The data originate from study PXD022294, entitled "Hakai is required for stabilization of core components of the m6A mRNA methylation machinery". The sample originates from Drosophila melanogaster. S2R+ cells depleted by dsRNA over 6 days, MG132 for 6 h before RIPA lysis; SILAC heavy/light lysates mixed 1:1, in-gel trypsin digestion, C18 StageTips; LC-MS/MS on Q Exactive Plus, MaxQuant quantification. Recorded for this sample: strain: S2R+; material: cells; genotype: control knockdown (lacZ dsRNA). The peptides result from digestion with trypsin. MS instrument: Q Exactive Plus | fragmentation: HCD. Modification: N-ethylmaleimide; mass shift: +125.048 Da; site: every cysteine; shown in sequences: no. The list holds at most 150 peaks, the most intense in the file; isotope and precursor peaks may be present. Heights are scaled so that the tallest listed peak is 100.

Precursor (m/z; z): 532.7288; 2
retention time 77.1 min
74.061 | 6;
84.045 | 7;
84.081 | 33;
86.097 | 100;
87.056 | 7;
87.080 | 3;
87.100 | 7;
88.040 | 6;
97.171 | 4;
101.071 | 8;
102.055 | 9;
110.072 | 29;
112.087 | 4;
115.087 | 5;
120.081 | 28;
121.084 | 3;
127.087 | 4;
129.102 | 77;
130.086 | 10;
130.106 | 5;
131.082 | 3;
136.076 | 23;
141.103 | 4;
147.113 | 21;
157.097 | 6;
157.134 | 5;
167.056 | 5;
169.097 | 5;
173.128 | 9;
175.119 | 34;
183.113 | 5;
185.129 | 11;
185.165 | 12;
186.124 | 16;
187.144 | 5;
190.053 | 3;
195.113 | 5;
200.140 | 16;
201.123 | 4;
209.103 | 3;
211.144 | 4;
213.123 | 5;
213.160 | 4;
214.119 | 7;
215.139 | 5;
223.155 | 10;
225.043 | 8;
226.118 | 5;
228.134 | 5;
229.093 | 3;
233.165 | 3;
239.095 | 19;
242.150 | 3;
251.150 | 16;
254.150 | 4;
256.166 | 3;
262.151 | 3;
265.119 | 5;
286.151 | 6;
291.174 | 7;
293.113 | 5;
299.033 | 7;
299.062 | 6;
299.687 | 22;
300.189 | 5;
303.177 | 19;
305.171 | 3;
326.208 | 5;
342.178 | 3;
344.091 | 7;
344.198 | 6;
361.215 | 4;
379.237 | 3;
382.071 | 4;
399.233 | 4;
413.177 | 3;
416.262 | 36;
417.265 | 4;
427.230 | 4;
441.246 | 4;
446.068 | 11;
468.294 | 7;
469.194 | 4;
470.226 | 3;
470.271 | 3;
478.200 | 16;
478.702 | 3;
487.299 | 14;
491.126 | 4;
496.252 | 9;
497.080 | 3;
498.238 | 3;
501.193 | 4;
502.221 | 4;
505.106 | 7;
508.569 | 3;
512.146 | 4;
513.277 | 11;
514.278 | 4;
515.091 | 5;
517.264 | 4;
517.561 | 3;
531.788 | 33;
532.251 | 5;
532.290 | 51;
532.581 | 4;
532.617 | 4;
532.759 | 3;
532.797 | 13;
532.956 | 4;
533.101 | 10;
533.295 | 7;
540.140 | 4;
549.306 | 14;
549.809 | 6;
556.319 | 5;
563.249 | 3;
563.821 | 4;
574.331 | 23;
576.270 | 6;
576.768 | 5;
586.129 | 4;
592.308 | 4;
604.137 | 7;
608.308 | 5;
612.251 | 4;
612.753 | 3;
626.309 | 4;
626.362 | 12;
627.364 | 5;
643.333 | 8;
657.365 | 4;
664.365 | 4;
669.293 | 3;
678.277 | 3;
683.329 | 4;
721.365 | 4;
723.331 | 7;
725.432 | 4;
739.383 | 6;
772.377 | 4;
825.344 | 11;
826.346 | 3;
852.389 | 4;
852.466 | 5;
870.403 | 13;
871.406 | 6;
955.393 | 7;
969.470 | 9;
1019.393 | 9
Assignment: CDM(ox)SALQR
Confidence: 0.99
Molecular formula: C41H69N13O16S2
Calculated monoisotopic mass: 1063.4427 Da
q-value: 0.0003
Species: Drosophila melanogaster
What each peak is: imm. L/I at 86.097, y3 at 416.262, y1 at 175.119, y5 at 574.331, y2 at 303.177, y4 at 487.299, imm. Q at 101.071, b2 at 344.091, imm. Q-NH3 at 84.045, imm. L/I iso1 at 87.100, imm. D at 88.040, y2-NH3 at 286.151, y5-H2O at 556.319, y3 iso1 at 417.265, b3 at 491.126, y6-CH4SO at 657.365, imm. R-NH3 at 112.087, y3-NH3 at 399.233, y6 at 721.365, y4-NH3 at 470.271